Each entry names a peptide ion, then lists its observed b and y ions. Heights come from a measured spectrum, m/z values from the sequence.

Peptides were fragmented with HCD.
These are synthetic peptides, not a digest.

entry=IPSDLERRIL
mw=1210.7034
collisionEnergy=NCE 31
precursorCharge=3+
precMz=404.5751
M/Z	INTENSITY	ion
279.198	6	y4^2+
343.719	5	y5^2+
400.261	24	y6^2+
401.287	2	y3
457.775	6	y7^2+
484.270	3	b8^2+
501.291	45	y8^2+
540.812	6	b9^2+
549.817	100	y9^2+
557.388	3	y4

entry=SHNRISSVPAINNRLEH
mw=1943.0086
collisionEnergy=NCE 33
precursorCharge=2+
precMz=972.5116
M/Z	INTENSITY	ion
156.077	43	y1
225.098	43	b2
495.242	14	b4
773.914	57	b14^2+
881.459	71	b8
894.977	100	b16^2+
895.474	100	y7
1063.564	71	y9
1162.633	14	y10
1336.697	14	y12
1449.781	14	y13

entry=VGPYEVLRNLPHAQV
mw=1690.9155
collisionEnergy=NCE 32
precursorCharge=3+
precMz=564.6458
M/Z	INTENSITY	ion
118.086	7	y1
157.097	18	b2
246.145	11	y2
317.182	9	y3
454.241	8	y4
524.307	8	y9^2+
546.256	3	b5
551.294	40	y5
571.322	2	b10^2+
573.841	13	y10^2+
638.362	41	y11^2+
664.378	2	y6
688.378	3	b12^2+
719.894	61	y12^2+
768.420	44	y13^2+
778.421	3	y7
787.926	4	b14^2+
796.931	100	y14^2+
934.522	3	y8
1047.606	3	y9
1146.674	3	y10
1275.717	2	y11

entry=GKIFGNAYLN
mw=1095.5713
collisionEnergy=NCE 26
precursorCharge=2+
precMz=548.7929
M/Z	INTENSITY	ion
133.061	100	y1
186.124	9	b2
246.145	33	y2
299.208	7	b3
344.692	3	b7^2+
409.208	5	y3
426.224	3	b8^2+
446.276	12	b4
480.245	2	y4
503.298	2	b5
617.341	4	b6
651.310	3	y6
688.378	25	b7
798.378	4	y7
851.441	63	b8
911.462	2	y8
964.525	65	b9

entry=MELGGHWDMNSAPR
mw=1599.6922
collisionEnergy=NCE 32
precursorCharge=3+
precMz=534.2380
M/Z	INTENSITY	ion
175.119	8	y1
261.090	61	b2
272.172	20	y2
343.209	9	y3
374.174	3	b3
430.241	20	y4
488.719	2	y8^2+
544.284	26	y5
557.248	33	y9^2+
585.759	14	y10^2+
614.270	61	y11^2+
670.812	100	y12^2+
675.324	41	y6
735.333	34	y13^2+
790.351	47	y7
926.383	4	b8
976.431	68	y8
1113.489	2	y9
1170.511	2	y10
1227.532	5	y11

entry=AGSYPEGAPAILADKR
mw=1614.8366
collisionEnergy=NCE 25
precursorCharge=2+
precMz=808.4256
M/Z	INTENSITY	ion
216.098	7	b3
303.214	18	y2
379.161	7	b4
602.362	7	y5
619.349	100	y12^2+
700.880	14	y13^2+
733.315	11	b8
744.396	4	y14^2+
883.536	39	y8
954.573	4	y9
1011.595	11	y10
1140.637	7	y11
1237.690	43	y12